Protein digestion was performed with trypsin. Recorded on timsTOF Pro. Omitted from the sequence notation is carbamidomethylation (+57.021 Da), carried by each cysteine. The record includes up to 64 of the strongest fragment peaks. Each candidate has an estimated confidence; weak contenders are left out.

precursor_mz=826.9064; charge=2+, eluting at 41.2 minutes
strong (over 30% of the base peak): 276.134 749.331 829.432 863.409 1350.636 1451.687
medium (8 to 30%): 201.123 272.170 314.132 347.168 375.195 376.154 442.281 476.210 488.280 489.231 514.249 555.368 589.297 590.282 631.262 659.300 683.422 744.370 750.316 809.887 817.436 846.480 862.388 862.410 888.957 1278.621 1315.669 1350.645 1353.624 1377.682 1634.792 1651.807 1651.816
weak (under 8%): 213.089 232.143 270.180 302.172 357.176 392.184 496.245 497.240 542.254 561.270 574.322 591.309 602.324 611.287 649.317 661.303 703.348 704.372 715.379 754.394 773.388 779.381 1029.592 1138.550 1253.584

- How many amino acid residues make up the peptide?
  15 residues long.

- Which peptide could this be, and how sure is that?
  FQVGEDMYGALGIPR
Chance of being right: 0.95

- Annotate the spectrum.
  b2 at 276.134, y14-H2O++ at 744.370, y8 at 846.480, y12 at 1278.621, y7 at 683.422, y13 at 1377.682, y4 at 442.281, y2 at 272.170, y5 at 555.368, b3 at 375.195, b5 at 561.270
Likely interfering peptide: SITPDYLICLEDGR, charge 2, m/z 826.41; its peaks: b2 at 201.123, y2 at 232.143, b3 at 302.172, y3 at 347.168, y4 at 476.210, b5 at 514.249, y5 at 589.297, y6 at 749.331, y7 at 862.410, y9 at 1138.550, y10 at 1253.584, y11 at 1350.636, y12 at 1451.687